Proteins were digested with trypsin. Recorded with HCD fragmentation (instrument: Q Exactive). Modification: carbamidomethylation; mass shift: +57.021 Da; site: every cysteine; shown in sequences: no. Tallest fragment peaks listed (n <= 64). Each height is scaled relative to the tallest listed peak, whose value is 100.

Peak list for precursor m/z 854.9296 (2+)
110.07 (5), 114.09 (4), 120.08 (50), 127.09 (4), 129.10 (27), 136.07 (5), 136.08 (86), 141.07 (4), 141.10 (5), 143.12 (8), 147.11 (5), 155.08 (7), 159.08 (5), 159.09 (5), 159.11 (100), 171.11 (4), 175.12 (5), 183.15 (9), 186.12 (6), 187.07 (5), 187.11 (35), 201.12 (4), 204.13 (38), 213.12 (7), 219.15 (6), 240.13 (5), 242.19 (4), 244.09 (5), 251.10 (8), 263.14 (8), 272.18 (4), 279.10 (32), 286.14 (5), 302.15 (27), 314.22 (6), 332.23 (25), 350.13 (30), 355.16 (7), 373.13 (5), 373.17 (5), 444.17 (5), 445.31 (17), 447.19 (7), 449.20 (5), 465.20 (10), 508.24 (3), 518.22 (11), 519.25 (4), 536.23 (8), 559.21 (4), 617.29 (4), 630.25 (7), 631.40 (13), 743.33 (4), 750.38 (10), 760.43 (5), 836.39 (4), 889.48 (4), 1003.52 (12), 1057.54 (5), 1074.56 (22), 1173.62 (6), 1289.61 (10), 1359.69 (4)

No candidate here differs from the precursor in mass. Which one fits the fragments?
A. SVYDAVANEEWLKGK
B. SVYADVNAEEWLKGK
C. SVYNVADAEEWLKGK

Answer: A
b and y ions matched: 14 for A, 12 for B and 9 for C.

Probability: 0.99
Identified fragments: 129.10 = y1-H2O; 136.08 = imm. Y; 143.12 = int AV-CO; 147.11 = y1; 159.08 = int DA-CO; 159.09 = imm. W; 159.11 = a2; 171.11 = int AV; 186.12 = y2-H2O; 187.07 = int DA; 187.11 = b2; 204.13 = y2; 242.19 = int LK; 244.09 = int NE; 251.10 = int YD-CO; 263.14 = int VY; 279.10 = int YD; 286.14 = int DAV; 314.22 = y3-H2O; 332.23 = y3; 350.13 = int YDA; 373.13 = int NEE; 444.17 = int ANEE; 445.31 = y4; 447.19 = b4-H2O; 449.20 = int VYDA; 465.20 = b4; 508.24 = a5; 518.22 = b5-H2O; 536.23 = b5; 559.21 = int NEEW; 617.29 = b6-H2O; 631.40 = y5; 760.43 = y6; 889.48 = y7; 1003.52 = y8; 1057.54 = y9-NH3; 1074.56 = y9; 1173.62 = y10; 1359.69 = y12